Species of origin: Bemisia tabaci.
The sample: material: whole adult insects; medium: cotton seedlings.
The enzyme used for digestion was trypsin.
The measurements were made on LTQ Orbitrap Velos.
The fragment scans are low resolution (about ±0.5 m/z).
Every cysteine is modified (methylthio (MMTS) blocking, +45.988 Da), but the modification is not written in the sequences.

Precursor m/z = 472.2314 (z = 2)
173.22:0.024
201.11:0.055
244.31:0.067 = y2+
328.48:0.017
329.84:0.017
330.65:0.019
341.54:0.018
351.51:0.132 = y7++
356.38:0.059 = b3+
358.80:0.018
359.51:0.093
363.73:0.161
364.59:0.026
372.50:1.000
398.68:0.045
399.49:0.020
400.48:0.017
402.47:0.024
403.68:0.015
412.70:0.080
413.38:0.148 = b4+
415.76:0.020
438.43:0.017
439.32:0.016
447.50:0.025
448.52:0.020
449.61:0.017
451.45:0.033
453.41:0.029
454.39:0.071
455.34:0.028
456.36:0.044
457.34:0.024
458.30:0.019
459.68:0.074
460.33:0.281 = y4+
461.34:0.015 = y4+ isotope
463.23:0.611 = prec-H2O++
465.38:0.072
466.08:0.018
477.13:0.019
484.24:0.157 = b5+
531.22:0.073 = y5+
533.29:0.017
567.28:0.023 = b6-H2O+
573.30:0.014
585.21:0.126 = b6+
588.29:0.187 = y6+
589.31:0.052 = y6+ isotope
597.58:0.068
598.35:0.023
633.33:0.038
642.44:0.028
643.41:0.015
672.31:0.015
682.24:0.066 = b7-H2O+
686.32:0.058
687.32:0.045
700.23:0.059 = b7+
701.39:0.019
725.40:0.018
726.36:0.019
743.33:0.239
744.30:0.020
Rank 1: (-17.03)-QMLGATDPK (99%)
Elemental formula: C40H66N10O14S; Backbone bonds with an ion: 6 of 8; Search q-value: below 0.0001; Organism: Bemisia tabaci